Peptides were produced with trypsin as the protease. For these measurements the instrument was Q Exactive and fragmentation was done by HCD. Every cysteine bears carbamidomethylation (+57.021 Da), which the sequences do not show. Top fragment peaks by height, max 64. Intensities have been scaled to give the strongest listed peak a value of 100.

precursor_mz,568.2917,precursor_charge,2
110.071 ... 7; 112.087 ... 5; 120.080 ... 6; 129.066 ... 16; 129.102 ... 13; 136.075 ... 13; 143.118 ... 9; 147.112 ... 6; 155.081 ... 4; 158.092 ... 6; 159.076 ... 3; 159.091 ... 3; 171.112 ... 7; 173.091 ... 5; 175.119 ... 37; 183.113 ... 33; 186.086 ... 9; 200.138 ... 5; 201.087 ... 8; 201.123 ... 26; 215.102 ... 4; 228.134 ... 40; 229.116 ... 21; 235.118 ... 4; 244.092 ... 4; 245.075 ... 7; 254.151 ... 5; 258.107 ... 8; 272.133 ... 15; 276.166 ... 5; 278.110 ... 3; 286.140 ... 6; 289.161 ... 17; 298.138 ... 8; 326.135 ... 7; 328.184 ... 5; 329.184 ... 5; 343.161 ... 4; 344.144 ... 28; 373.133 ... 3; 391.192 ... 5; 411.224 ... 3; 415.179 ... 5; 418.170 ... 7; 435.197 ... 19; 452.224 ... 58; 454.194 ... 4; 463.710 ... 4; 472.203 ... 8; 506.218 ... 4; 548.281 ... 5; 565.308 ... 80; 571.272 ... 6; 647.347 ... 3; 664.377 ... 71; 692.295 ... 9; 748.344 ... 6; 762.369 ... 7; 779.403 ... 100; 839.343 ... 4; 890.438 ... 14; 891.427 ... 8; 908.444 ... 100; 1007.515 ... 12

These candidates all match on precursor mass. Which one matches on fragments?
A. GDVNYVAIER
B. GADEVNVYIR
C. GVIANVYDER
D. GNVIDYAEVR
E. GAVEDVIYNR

It is E, GAVEDVIYNR. Matching the b and y ions to the spectrum gives 1 for A, 7 for B, 1 for C, 1 for D and 12 for E.

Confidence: 99%
Assigned peaks:
112.087,immonium R-17
129.066,b2
136.075,immonium Y
143.118,internal AV-28
158.092,y1-17
171.112,internal AV
175.119,y1
200.138,a3
201.123,internal VE-28
215.102,internal DV
228.134,b3
229.116,internal VE
245.075,internal ED
272.133,y2-17
278.110,internal YN
289.161,y2
326.135,internal VED-18
328.184,internal DVI
344.144,internal VED
415.179,internal AVED
435.197,y3-17
452.224,y3
454.194,b5-18
472.203,b5
548.281,y4-17
565.308,y4
571.272,b6
647.347,y5-17
664.377,y5
762.369,y6-17
779.403,y6
890.438,y7-18
891.427,y7-17
908.444,y7
1007.515,y8